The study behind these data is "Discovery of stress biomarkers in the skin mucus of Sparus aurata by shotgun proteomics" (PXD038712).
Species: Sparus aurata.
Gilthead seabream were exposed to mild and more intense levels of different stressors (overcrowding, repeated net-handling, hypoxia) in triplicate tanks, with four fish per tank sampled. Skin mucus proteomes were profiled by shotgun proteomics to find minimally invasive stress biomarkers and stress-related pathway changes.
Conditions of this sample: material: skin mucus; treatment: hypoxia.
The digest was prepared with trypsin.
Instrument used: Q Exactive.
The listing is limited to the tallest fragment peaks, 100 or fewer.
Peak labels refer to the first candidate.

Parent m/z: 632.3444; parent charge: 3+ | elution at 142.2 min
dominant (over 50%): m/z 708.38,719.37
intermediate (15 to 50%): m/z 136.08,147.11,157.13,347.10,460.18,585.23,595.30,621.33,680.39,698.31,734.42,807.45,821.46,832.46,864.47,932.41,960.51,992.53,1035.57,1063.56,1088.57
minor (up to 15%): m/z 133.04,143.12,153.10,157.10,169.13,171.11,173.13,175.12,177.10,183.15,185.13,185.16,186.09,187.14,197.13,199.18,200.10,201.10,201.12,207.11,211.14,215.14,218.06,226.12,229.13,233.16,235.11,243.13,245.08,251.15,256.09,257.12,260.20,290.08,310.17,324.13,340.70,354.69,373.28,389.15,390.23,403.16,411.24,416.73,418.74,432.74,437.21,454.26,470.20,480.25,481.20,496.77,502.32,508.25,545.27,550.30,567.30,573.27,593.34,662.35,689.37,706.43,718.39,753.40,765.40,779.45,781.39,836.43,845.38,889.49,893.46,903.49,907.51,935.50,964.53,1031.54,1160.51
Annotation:
| m/z | ion |
|---|---|
| 147.11 | y1 |
| 260.20 | y2 |
| 373.28 | y3 |
| 187.14 | y3^2 |
| 502.32 | y4 |
| 662.35 | y5 |
| 719.37 | y6 |
| 832.46 | y7 |
| 416.73 | y7^2 |
| 903.49 | y8 |
| 960.51 | y9 |
| 1088.57 | y11 |
| 595.30 | b4 |
| 708.38 | b5 |
| 354.69 | b5^2 |
| 807.45 | b6 |
| 864.47 | b7 |
| 432.74 | b7^2 |
| 935.50 | b8 |
| 992.53 | b9 |
| 496.77 | b9^2 |
| 1063.56 | b10 |
| 567.30 | a4 |
| 680.39 | a5 |
| 779.45 | a6 |
| 907.51 | a8 |
| 964.53 | a9 |
| 1035.57 | a10 |
| 143.12 | internal IG-28 |
| 157.10 | internal VG |
| 171.11 | internal IG |
| 186.09 | internal GAG |
| 200.10 | internal AGA |
| 215.14 | internal EL-28 |
| 218.06 | internal GC(+57.02) |
| 243.13 | internal EL |
| 257.12 | internal GAGA |
| 290.08 | internal C(+57.02)E |
| 347.10 | internal GC(+57.02)E |
| 403.16 | internal C(+57.02)EL |
| 460.18 | internal IGC(+57.02)E |
| 133.04 | immonium C(cam) |
| 136.08 | immonium Y |
First choice: QRYFLVGAGAIGC(+57.02)ELLK
Match probability: 0.95
Modifications: carbamidomethylation on C13
Calculated monoisotopic mass: 1894.0135 Da
Cleavages seen: 13 of 16
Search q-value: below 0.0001
Protein: E1 ubiquitin-activating enzyme (uba1, A0A671UQN0)
Residues: 503-519
Precursor neutral mass: 1894.011 Da
Order not shown by the fragments: Q1-F4
Looks chimeric with: AIADHILPMSFLDC(+57.02)YK [z=3] - b2 185.13, y2 310.17, y3 470.20, b5 508.25, y4 585.23, b6 621.33, y5 698.31, b7 734.42, y6 845.38, y7 932.41, y9 1160.51